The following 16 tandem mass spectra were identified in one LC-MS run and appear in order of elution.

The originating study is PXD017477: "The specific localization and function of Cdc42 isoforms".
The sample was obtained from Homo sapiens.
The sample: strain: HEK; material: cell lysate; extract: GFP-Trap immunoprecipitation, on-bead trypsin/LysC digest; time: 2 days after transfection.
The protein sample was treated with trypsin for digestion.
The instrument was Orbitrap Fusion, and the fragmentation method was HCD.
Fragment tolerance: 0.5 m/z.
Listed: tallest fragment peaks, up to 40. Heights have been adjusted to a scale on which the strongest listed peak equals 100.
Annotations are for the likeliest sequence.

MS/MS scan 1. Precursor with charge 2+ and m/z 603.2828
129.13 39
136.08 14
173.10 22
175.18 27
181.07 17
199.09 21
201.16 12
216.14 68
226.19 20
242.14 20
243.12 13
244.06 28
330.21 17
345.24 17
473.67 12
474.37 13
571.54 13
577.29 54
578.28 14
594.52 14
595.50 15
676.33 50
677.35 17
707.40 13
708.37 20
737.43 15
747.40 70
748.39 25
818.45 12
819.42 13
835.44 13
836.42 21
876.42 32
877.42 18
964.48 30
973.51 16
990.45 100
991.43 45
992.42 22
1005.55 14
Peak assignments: 175.18 -> y1 +R | 345.24 -> y3 +GL | 474.37 -> y4 +E | 577.29 -> y5 +C | 676.33 -> y6 +V | 747.40 -> y7 +A | 876.42 -> y8 +E | 990.45 -> y9 +N | 216.14 -> b2 +SQ | 330.21 -> b3 +N | 199.09 -> b2-NH3 | 594.52 -> precursor-H2O++ | 578.28 -> y5 iso1 | 677.35 -> y6 iso1 | 748.39 -> y7 iso1 | 877.42 -> y8 iso1 | 991.43 -> y9 iso1
Sequence: SQNEAVCEGLR
Chance of being right: 90%

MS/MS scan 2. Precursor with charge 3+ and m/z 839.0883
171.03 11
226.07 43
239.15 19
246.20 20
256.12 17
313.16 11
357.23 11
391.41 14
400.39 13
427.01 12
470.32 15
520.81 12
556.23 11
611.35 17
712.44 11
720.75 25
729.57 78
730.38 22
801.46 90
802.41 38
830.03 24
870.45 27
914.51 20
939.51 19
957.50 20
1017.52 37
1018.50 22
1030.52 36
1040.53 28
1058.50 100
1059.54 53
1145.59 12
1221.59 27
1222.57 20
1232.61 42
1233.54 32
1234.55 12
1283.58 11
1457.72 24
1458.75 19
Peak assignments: 246.20 -> y2 +VK | 801.46 -> y7 | 914.51 -> y8 +L | 1017.52 -> y9 +C | 1145.59 -> y10 +Q | 1232.61 -> y11 +S | 1457.72 -> y13 +PQ | 729.57 -> y13++ | 256.12 -> b2 +VR | 712.44 -> b7 | 400.39 -> b8++ +S | 870.45 -> b9 +A | 957.50 -> b10 +S | 1058.50 -> b11 +T | 1283.58 -> b13 +PQ | 470.32 -> y4-H2O | 239.15 -> b2-NH3 | 939.51 -> b10-H2O | 1040.53 -> b11-H2O | 1030.52 -> a11 | 802.41 -> y7 iso1 | 1018.50 -> y9 iso1 | 1059.54 -> b11 iso1 | 1233.54 -> y11 iso1 | 1458.75 -> y13 iso1
Sequence: VRPSTGNSASTPQSQCLPSEIEVK
Chance of being right: 90%

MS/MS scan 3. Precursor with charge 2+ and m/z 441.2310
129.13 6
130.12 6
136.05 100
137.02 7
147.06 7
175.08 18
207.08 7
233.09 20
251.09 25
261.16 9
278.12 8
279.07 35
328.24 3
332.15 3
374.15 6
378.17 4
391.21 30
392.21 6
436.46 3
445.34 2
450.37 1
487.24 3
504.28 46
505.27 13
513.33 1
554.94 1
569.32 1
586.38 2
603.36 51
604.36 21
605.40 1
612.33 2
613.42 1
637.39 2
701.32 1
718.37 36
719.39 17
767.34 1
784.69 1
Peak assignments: 175.08 -> y1 +R | 278.12 -> y2 +C | 391.21 -> y3 +I | 504.28 -> y4 +L | 603.36 -> y5 +V | 718.37 -> y6 +D | 279.07 -> b2 +YD | 378.17 -> b3 +V | 604.36 -> b5 +LI | 374.15 -> y3-NH3 | 487.24 -> y4-NH3 | 251.09 -> a2 | 261.16 -> b2-H2O or y2-NH3 | 392.21 -> y3 iso1 | 505.27 -> y4 iso1 | 605.40 -> b5 iso1 | 719.39 -> y6 iso1
Sequence: YDVLICR
Chance of being right: 90%

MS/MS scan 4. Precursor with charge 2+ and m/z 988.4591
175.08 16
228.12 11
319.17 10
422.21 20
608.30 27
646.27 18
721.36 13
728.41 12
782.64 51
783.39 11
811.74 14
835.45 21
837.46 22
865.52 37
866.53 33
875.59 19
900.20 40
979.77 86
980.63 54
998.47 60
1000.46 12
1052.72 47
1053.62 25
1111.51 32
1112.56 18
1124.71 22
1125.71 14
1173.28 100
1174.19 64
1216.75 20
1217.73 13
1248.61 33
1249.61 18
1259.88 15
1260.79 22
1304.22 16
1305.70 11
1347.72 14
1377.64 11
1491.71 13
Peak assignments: 175.08 -> y1 +R | 319.17 -> y3 +SG | 422.21 -> y4 +C | 608.30 -> y5 +W | 721.36 -> y6 +L | 835.45 -> y7 +N | 998.47 -> y8 +Y | 1111.51 -> y9 +I | 1248.61 -> y10 +H | 1377.64 -> y11 +E | 1491.71 -> y12 +N | 228.12 -> b2 +LN | 728.41 -> b6 | 865.52 -> b7 +H | 837.46 -> a7 | 979.77 -> precursor-H2O++ | 1112.56 -> y9 iso1 | 1249.61 -> y10 iso1
Sequence: LNQENEHIYNLWCSGR
Chance of being right: 90%

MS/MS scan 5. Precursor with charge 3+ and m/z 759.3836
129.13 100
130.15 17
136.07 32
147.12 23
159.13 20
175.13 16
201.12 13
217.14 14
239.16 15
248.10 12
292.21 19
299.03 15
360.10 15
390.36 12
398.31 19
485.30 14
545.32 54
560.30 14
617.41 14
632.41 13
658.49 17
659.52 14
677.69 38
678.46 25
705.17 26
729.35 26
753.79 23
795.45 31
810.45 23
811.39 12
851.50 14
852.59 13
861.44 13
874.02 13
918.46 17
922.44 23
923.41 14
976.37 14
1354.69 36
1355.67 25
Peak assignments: 147.12 -> y1 +K | 248.10 -> y2 +T | 545.32 -> y5 +PEA | 658.49 -> y6 +I | 795.45 -> y7 +H | 398.31 -> y7++ | 1354.69 -> y12 | 292.21 -> b2 +YK | 175.13 -> b3++ +G | 851.50 -> b9 | 922.44 -> b10 +A | 129.13 -> y1-H2O | 632.41 -> b13-H2O++ | 136.07 -> immonium Y | 923.41 -> b10 iso1 | 1355.67 -> y12 iso1
Sequence: YKGGTCAVAAPFDTVHIPEATK
Chance of being right: 90%

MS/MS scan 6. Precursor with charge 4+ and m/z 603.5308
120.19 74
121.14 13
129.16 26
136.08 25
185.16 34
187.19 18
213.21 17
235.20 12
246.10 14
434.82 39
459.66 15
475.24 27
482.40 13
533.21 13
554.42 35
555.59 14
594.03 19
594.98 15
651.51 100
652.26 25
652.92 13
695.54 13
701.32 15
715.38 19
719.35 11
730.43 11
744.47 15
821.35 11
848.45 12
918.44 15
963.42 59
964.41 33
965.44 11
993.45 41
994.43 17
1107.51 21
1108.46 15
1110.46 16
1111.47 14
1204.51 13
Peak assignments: 475.24 -> y4 | 1107.51 -> y9 | 554.42 -> y9++ | 1204.51 -> y10 +P | 651.51 -> y11++ +P | 434.82 -> y11+++ | 533.21 -> b4 | 719.35 -> b6 +SV | 848.45 -> b7 +E | 963.42 -> b8 +D | 482.40 -> b8++ | 1110.46 -> b9 +F | 652.92 -> b11++ +PP | 129.16 -> y1-H2O | 993.45 -> y8-NH3 | 701.32 -> b12++ or b6-H2O | 120.19 -> immonium F | 136.08 -> immonium Y | 964.41 -> b8 iso1 | 994.43 -> y8-NH3 iso1 | 1108.46 -> y9 iso1 | 1111.47 -> b9 iso1
Sequence: FTFHSVEDFPPPDEYKPCQK
Chance of being right: 90%

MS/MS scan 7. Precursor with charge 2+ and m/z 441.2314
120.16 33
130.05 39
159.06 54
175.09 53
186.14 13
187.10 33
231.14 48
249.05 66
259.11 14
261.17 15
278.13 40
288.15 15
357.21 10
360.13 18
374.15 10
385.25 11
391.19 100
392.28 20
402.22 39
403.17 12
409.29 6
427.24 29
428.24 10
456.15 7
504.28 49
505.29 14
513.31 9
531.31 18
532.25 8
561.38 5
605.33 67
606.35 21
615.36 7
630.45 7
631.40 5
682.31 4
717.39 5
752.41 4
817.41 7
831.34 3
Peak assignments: 175.09 -> y1 +R | 278.13 -> y2 +C | 391.19 -> y3 +L | 504.28 -> y4 +L | 605.33 -> y5 +T | 752.41 -> y6 +F | 261.17 -> y2-NH3 | 374.15 -> y3-NH3 | 259.11 -> b2-H2O | 360.13 -> b3-H2O | 249.05 -> a2 | 120.16 -> immonium F | 392.28 -> y3 iso1 | 505.29 -> y4 iso1 | 606.35 -> y5 iso1
Sequence: EFTLLCR
Chance of being right: 90%

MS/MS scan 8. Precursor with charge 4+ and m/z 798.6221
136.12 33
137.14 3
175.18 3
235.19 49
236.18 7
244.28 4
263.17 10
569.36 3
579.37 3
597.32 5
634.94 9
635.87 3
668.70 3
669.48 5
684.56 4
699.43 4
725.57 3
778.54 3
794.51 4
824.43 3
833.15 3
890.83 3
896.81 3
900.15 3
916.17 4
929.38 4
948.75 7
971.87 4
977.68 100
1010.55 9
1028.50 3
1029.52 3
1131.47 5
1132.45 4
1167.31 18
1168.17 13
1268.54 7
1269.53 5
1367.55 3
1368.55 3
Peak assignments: 175.18 -> y1 +R | 699.43 -> y6 | 929.38 -> y8 +DD | 1028.50 -> y9 +V | 1131.47 -> y10 +C | 1268.54 -> y11 +H | 634.94 -> y11++ | 1367.55 -> y12 +V | 684.56 -> y12++ | 833.15 -> y15++ +ALI | 1167.31 -> y22++ | 263.17 -> b2 +YV | 235.19 -> a2 | 136.12 -> immonium Y | 1132.45 -> y10 iso1 | 1269.53 -> y11 iso1
Sequence: YVSGDVTHPQAGAEDALIVHCVDDSGHWGR
Chance of being right: 90%

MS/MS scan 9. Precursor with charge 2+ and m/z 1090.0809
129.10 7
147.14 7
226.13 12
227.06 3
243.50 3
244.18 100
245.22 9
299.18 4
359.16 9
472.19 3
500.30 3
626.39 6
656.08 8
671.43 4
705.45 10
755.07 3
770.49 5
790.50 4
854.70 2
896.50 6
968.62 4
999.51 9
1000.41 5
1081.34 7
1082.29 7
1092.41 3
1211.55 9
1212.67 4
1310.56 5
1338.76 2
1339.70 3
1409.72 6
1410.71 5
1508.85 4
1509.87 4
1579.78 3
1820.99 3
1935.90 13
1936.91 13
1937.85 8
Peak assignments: 147.14 -> y1 +K | 244.18 -> y2 +P | 359.16 -> y3 +D | 472.19 -> y4 +I | 671.43 -> y6 +AQ | 770.49 -> y7 +V | 968.62 -> y9 +VV | 626.39 -> b5 | 896.50 -> b8 +AAQ | 999.51 -> b9 +C | 1211.55 -> b11 +PD | 1310.56 -> b12 +V | 656.08 -> b12++ | 1409.72 -> b13 +V | 705.45 -> b13++ | 1508.85 -> b14 +V | 755.07 -> b14++ | 1579.78 -> b15 +A | 790.50 -> b15++ | 854.70 -> b16++ +Q | 1820.99 -> b17 +I | 1935.90 -> b18 +D | 226.13 -> y2-H2O | 1000.41 -> b9 iso1 | 1212.67 -> b11 iso1 | 1410.71 -> b13 iso1 | 1936.91 -> b18 iso1
Sequence: RVQIEAAQCPDVVVAQIDPK
Chance of being right: 90%

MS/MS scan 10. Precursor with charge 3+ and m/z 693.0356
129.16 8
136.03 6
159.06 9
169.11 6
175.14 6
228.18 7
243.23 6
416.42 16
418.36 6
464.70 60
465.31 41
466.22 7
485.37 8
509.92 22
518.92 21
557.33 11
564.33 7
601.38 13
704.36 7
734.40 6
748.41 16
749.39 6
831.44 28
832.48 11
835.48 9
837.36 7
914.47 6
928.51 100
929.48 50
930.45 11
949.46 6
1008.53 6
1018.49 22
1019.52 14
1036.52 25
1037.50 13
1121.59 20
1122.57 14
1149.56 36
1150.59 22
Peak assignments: 465.31 -> y5 | 564.33 -> y6 +V | 734.40 -> y8 +AV | 831.44 -> y9 +P | 416.42 -> y9++ | 928.51 -> y10 +P | 464.70 -> y10++ | 228.18 -> b2 +AR | 601.38 -> b5 +PYL | 748.41 -> b6 +F | 418.36 -> b7++ +S | 949.46 -> b8 +N | 1036.52 -> b9 +S | 518.92 -> b9++ | 1149.56 -> b10 +L | 129.16 -> y1-H2O | 1018.49 -> b9-H2O | 509.92 -> b9-H2O++ | 1008.53 -> a9 | 1121.59 -> a10 | 835.48 -> b7 or b16++ | 136.03 -> immonium Y | 466.22 -> y5 iso1 | 749.39 -> b6 iso1 | 832.48 -> y9 iso1 | 929.48 -> y10 iso1 | 1037.50 -> b9 iso1 | 1150.59 -> b10 iso1
Sequence: ARPYLFSNSLPPAVVGCASK
Chance of being right: 90%

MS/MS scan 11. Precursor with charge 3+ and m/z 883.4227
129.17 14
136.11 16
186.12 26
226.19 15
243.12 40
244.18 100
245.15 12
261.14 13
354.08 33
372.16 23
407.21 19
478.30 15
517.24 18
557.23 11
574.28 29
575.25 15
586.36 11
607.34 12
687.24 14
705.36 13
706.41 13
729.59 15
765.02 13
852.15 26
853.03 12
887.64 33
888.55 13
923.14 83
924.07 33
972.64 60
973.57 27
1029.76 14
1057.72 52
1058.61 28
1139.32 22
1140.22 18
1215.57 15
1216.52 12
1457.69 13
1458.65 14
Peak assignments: 244.18 -> y2 +PK | 407.21 -> y3 +Y | 478.30 -> y4 +A | 607.34 -> y5 +E | 706.41 -> y6 +V | 1215.57 -> y11 | 1457.69 -> y14 +GGQ | 729.59 -> y14++ | 765.02 -> y15++ +A | 852.15 -> y17++ +CA | 887.64 -> y18++ +A | 923.14 -> y19++ +A | 972.64 -> y20++ +V | 1057.72 -> y22++ +GL | 1139.32 -> y23++ +Y | 372.16 -> b4 | 705.36 -> b7 +YGL | 129.17 -> y1-H2O | 517.24 -> b5-H2O | 574.28 -> b6-H2O | 687.24 -> b7-H2O | 226.19 -> y2-H2O or b3-H2O | 354.08 -> b4-H2O or y6++ | 136.11 -> immonium Y | 1216.52 -> y11 iso1 | 1458.65 -> y14 iso1
Sequence: EGGQYGLVAACAAGGQGHAMIVEAYPK
Chance of being right: 90%

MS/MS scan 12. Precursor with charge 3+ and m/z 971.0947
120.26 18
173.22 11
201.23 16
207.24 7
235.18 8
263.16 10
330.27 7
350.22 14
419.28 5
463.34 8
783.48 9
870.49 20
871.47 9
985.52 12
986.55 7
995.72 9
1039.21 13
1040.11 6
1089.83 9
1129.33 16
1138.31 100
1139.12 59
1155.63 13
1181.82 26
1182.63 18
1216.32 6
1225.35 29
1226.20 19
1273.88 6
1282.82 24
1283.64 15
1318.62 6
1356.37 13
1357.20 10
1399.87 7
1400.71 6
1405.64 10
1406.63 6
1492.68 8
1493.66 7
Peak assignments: 783.48 -> y7 | 870.49 -> y8 +S | 985.52 -> y9 +D | 1155.63 -> y11 +GL | 1318.62 -> y12 +Y | 1405.64 -> y13 +S | 1492.68 -> y14 +S | 995.72 -> y19++ | 1039.21 -> y20++ +S | 1089.83 -> y21++ +T | 1138.31 -> y22++ +P | 1181.82 -> y23++ +S | 1225.35 -> y24++ +S | 1282.82 -> y25++ +D | 1356.37 -> y26++ +F | 1399.87 -> y27++ +S | 201.23 -> b2 +LS | 463.34 -> b4 +FD | 1216.32 -> y24-H2O++ | 330.27 -> b3-H2O | 173.22 -> a2 | 120.26 -> immonium F | 871.47 -> y8 iso1 | 1406.63 -> y13 iso1 | 1493.66 -> y14 iso1
Sequence: LSFDSSPTSSTDGHSSYGLDSGFCTISR
Chance of being right: 90%

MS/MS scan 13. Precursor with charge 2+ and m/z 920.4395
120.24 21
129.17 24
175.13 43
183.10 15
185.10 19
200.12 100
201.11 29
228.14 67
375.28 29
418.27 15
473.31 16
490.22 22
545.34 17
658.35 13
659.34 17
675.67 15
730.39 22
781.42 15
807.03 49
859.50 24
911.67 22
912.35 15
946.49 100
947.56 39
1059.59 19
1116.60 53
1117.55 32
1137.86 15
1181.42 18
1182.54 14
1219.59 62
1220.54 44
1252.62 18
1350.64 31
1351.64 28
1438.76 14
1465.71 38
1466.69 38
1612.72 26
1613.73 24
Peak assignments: 175.13 -> y1 +R | 418.27 -> y3 +KD | 659.34 -> y5 +QL | 730.39 -> y6 +A | 859.50 -> y7 +E | 946.49 -> y8 +S | 1059.59 -> y9 +I | 1116.60 -> y10 +G | 1219.59 -> y11 +C | 1350.64 -> y12 +M | 1465.71 -> y13 +D | 1612.72 -> y14 +F | 807.03 -> y14++ | 228.14 -> b2 +NL | 375.28 -> b3 +F | 490.22 -> b4 +D | 781.42 -> b7 +MCG | 1181.42 -> b11 | 473.31 -> b4-NH3 | 200.12 -> a2 | 911.67 -> precursor-H2O++ | 120.24 -> immonium F | 947.56 -> y8 iso1 | 1117.55 -> y10 iso1 | 1182.54 -> b11 iso1 | 1220.54 -> y11 iso1 | 1351.64 -> y12 iso1 | 1466.69 -> y13 iso1 | 1613.73 -> y14 iso1
Sequence: NLFDMCGISEAQLKDR
Chance of being right: 90%

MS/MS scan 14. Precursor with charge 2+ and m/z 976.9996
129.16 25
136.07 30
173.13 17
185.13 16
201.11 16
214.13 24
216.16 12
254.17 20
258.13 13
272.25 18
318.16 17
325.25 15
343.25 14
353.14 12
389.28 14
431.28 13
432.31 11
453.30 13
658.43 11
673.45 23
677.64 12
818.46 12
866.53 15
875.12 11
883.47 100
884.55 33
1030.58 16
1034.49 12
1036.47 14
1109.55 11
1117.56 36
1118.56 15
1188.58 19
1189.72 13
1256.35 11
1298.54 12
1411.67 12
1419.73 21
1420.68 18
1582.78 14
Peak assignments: 318.16 -> y3 +GNK | 431.28 -> y4 +I | 658.43 -> y6 +NI | 883.47 -> y9 +PGA | 1030.58 -> y10 +F | 1117.56 -> y11 +S | 1188.58 -> y12 +A | 1419.73 -> y14 +CQ | 1582.78 -> y15 +Y | 272.25 -> b3 +LGT | 129.16 -> y1-H2O | 866.53 -> y9-NH3 | 254.17 -> b3-H2O | 353.14 -> b4-H2O | 818.46 -> b8-H2O | 343.25 -> a4 | 136.07 -> immonium Y | 884.55 -> y9 iso1 | 1118.56 -> y11 iso1 | 1189.72 -> y12 iso1 | 1420.68 -> y14 iso1
Sequence: LGTVYCQASFPGANIIGNK
Chance of being right: 90%

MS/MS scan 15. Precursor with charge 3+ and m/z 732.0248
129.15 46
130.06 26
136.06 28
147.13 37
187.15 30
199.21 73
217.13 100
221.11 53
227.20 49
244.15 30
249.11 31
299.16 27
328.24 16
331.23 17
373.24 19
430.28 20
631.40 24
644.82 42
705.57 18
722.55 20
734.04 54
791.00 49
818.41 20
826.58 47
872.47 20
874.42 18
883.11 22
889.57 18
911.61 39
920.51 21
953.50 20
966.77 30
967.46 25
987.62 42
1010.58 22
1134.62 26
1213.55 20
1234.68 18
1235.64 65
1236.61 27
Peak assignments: 147.13 -> y1 +K | 705.57 -> y12++ | 734.04 -> y13++ +G | 791.00 -> y14++ +N | 826.58 -> y15++ +A | 883.11 -> y16++ +L | 430.28 -> b4 | 129.15 -> y1-H2O | 227.20 -> b2-H2O | 217.13 -> a2 | 187.15 -> y3++ or b3++ | 373.24 -> y3 or b3 | 874.42 -> y16-NH3++ or y16-H2O++ | 911.61 -> y17++ or b17++ | 1010.58 -> y8 or b10 | 136.06 -> immonium Y
Sequence: MLQGLANGPQCAHYCFSLLK
Chance of being right: 90%

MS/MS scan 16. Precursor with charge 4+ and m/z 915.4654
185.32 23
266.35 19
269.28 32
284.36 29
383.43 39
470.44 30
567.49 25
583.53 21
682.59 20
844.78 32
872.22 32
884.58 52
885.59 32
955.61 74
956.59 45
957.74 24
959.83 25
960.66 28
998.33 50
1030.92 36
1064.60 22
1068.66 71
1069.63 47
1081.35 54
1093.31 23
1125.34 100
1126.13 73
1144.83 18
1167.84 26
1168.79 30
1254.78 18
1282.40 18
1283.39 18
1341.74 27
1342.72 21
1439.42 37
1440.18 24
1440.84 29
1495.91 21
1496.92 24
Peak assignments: 470.44 -> y4 | 583.53 -> y5 +I | 682.59 -> y6 +V | 884.58 -> y8 +SD | 955.61 -> y9 +A | 1068.66 -> y10 +L | 1167.84 -> y11 +V | 1254.78 -> y12 +S | 1341.74 -> y13 +S | 1440.84 -> y14 +V | 1282.40 -> y23++ | 1439.42 -> y26++ +SQV | 1495.91 -> y27++ +I | 1030.92 -> y28+++ +V | 1125.34 -> y31+++ +PSV | 269.28 -> b3-H2O | 885.59 -> y8 iso1 | 956.59 -> y9 iso1 | 1069.63 -> y10 iso1 | 1342.72 -> y13 iso1
Sequence: ASQPSVVISQVIDMRDEEFSVSSVLASDVIHASR
Chance of being right: 90%
Precursor error: +0.5 ppm
Matched intensity: 55%